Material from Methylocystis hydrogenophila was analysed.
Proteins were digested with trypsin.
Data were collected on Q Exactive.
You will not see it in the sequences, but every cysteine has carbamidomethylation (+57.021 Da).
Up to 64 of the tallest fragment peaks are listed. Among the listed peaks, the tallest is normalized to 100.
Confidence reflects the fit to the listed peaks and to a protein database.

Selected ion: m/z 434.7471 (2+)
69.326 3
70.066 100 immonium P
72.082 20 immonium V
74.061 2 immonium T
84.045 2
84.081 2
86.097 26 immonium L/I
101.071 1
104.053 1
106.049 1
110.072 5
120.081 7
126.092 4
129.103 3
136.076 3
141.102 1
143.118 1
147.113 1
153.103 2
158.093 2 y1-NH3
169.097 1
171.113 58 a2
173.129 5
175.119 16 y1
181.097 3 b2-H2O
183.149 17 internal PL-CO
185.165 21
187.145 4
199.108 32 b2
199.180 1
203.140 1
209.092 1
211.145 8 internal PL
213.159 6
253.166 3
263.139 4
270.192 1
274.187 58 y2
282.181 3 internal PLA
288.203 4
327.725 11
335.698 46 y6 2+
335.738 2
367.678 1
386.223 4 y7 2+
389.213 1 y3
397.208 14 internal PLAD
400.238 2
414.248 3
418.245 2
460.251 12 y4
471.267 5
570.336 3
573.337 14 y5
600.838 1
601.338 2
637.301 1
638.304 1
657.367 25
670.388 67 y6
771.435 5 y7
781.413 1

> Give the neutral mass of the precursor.
The calculation (m/z − 1.00728) × 2 returns 867.480 Da.

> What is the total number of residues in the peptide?
8 amino acid residues.

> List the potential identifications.
- PTPLADVR (prob. 99%)

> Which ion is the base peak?
What appears at m/z 70.066 is immonium P, namely the immonium ion of proline.